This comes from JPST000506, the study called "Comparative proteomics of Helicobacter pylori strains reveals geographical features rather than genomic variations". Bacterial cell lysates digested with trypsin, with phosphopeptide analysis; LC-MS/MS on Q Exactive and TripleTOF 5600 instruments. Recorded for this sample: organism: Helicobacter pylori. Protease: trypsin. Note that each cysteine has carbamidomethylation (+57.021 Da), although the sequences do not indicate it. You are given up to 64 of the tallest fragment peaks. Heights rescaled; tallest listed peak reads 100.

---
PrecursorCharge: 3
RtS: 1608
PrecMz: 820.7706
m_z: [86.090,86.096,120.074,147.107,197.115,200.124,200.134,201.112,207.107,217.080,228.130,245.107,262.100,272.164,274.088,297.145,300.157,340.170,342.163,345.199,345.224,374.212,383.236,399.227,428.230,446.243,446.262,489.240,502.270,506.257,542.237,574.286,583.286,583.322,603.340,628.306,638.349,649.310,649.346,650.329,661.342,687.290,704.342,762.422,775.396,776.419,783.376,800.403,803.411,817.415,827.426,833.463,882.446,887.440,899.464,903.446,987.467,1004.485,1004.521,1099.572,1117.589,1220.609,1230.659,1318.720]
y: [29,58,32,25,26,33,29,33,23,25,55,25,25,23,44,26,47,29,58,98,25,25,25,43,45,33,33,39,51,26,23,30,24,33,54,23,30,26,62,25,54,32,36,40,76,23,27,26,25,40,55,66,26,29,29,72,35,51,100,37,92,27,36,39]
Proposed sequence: NLNFSQLVLNSLLTQNSQTPTK, probability 90%
Precursor error: -4.9 ppm
Backbone bonds with an ion: 10 of 21
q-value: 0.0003
Observed mass: 2459.290 Da
Explained peaks:
1117.589 y10
775.396 y7
903.446 y8
86.096 imm L/I
661.342 y6
1004.485 y9
300.157 int. TPT
817.415 b7
489.240 b4
1099.572 y10-H2O
1230.659 b11
704.342 b6
987.467 y9-NH3
446.262 y4
899.464 b8-NH3
800.403 b7-NH3